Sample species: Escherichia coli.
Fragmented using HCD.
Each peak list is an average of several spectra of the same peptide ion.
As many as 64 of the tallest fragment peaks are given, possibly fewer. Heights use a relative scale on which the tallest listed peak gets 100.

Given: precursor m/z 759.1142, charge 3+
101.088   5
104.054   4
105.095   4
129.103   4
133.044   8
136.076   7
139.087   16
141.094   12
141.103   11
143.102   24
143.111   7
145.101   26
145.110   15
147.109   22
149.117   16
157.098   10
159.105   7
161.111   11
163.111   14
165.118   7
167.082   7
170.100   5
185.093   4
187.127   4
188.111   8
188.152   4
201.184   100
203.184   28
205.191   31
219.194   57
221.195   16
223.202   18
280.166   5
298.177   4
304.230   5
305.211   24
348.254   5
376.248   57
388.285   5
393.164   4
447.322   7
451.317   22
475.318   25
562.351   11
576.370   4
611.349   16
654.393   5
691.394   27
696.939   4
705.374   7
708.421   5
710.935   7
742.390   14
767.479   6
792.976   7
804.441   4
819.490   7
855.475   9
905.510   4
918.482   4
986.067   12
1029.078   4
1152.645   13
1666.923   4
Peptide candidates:
* (itraq8)-AVTDK(itraq8)PSLLMC(cam)K(itraq8) - 0.99
Mods: an iTRAQ 8-plex tag on the N-terminus, an iTRAQ 8-plex tag on K5, carbamidomethylation on C11 and an iTRAQ 8-plex tag on K12 | Molecular formula: C79[13C]21H175N24[15N]3O27S2 | Cleavages seen: 10 of 11 | Protein's organism: Escherichia coli
Fragment ions: 376.25 b1, 691.39 b4, 475.32 b2, 305.21 whole tag, 451.32 y1, 611.35 y2, 742.39 y3, 1152.65 y7, 562.35 b5^2, 855.48 y4, 133.04 C(cam) immonium, 792.98 y8^2, 447.32 a2, 710.94 b8^2, 767.48 b9^2, 348.25 a1, 654.39 b7^2, 280.17 int. PSL-18, 576.37 b3, 298.18 int. PSL, 104.05 M immonium